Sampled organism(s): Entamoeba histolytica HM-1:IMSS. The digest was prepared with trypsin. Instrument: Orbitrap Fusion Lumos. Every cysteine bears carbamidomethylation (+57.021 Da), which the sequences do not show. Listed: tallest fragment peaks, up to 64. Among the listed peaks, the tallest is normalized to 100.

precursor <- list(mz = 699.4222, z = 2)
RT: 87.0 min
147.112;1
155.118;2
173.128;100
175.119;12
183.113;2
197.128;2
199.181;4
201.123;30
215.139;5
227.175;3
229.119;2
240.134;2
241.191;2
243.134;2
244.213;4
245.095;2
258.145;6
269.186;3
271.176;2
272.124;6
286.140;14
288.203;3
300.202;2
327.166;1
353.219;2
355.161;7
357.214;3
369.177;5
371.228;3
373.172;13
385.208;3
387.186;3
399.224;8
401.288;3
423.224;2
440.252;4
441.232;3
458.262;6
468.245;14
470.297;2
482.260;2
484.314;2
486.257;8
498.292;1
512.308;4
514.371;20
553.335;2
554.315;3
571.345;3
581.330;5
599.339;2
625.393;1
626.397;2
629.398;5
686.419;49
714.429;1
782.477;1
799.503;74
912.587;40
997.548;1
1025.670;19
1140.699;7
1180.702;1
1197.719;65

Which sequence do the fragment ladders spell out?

Taking the precursor at m/z 699.4222 with its charge of 2+, we get a neutral mass of 1396.830 Da.

y series, C-terminal residue first, counted from water plus a proton (19.018):
y1 175.119: +156.101 = R
y2 288.203: +113.084 = L/I
y3 401.288: +113.085 = L/I
y4 514.371: +113.083 = L/I
y5 629.398: +115.027 = D
y6 686.419: +57.021 = G
y7 799.503: +113.084 = L/I
y8 912.587: +113.084 = L/I
y9 1025.670: +113.083 = L/I
y10 1140.699: +115.029 = D
y11 1197.719: +57.020 = G
From: last y ion; to: whole peptide (MH+); difference: 200.12 = possibly L/I + S, or T + V (order not shown)

From the N-terminus, the b series, with one proton (1.007) as its origin:
b2 201.123: +200.116 = possibly L/I + S, or T + V (order not shown)
b3 258.145: +57.022 = G
b4 373.172: +115.027 = D
b5 486.257: +113.085 = L/I
b6 599.339: +113.082 = L/I
b? 997.548: +398.209 = a gap that this step does not resolve
From the last b ion up to MH+ less water: 382.28 = a gap that this step does not resolve

What the steps support is [gap 200.116]GDLLLGDLLLR; they leave the rest open. L = Leu or Ile.

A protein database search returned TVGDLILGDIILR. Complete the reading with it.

200.116 = TV (calculated 200.116)
Whole peptide: calculated 1396.829 Da, measured 1396.830.

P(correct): 99%
Annotation:
| m/z | ion |
|---|---|
| 173.128 | a2 |
| 799.503 | y7 |
| 1197.719 | y11 |
| 686.419 | y6 |
| 912.587 | y8 |
| 201.123 | b2 |
| 514.371 | y4 |
| 1025.670 | y9 |
| 468.245 | b5-18 |
| 286.140 | int. GDL |
| 373.172 | b4 |
| 175.119 | y1 |
| 486.257 | b5 |
| 399.224 | int. GDLI |
| 1140.699 | y10 |
| 355.161 | b4-18 |
| 458.262 | a5 |
| 272.124 | int. VGD |
| 258.145 | b3 |
| 581.330 | b6-18 |
| 629.398 | y5 |
| 199.181 | int. LI-28 |
| 401.288 | y3 |
| 227.175 | int. LI |
| 385.208 | int. VGDL |
| 288.203 | y2 |
| 571.345 | a6 |
| 183.113 | b2-18 |
| 240.134 | b3-18 |
| 599.339 | b6 |
| 229.119 | int. DL |
| 271.176 | y2-17 |
| 997.548 | b10 |
| 782.477 | y7-17 |
| 1180.702 | y11-17 |